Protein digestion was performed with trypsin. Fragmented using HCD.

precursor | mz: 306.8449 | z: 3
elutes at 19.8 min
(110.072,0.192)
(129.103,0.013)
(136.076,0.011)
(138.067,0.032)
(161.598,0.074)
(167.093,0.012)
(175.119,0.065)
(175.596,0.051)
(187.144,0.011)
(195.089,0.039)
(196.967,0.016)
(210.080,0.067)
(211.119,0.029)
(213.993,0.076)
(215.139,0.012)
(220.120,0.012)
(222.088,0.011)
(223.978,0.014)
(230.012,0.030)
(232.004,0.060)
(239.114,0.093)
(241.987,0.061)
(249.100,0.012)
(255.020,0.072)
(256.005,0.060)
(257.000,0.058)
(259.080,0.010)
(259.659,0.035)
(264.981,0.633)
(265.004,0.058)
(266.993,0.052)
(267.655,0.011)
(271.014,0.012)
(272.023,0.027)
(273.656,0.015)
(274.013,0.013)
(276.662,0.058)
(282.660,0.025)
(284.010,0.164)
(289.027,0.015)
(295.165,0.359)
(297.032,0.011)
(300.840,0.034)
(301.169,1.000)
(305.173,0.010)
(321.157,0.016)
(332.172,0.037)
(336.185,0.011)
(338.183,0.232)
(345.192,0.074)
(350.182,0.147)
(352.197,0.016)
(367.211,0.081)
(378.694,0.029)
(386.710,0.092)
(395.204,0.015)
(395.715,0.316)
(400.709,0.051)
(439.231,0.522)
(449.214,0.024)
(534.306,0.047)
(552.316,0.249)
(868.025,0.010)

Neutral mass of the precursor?
That works out to 917.513 Da: (m/z − 1.00728) × 3.

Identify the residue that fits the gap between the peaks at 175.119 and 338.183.
The two peaks differ by 163.064; this matches tyrosine (Y), residue mass 163.063.

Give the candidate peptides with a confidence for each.
KTHLTYR, 99%

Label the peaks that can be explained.
110.072 = imm H, 136.076 = imm Y, 175.119 = y1, 175.596 = b3-NH3²⁺, 187.144 = LT-CO internal, 211.119 = TH-CO internal, 215.139 = LT internal, 220.120 = y3²⁺, 239.114 = TH internal, 267.655 = y4-H2O²⁺, 276.662 = y4²⁺, 282.660 = b5-NH3²⁺, 300.840 = parent-H2O³⁺, 301.169 = parent-NH3³⁺, 321.157 = y2-NH3, 336.185 = y5-H2O²⁺, 338.183 = y2, 345.192 = y5²⁺, 350.182 = b3-NH3, 352.197 = THL internal, 367.211 = b3, 386.710 = y6-H2O²⁺, 395.715 = y6²⁺, 439.231 = y3, 534.306 = y4-H2O, 552.316 = y4

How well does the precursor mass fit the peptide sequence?
theoretical_mz=306.8434; error=+5.0 ppm.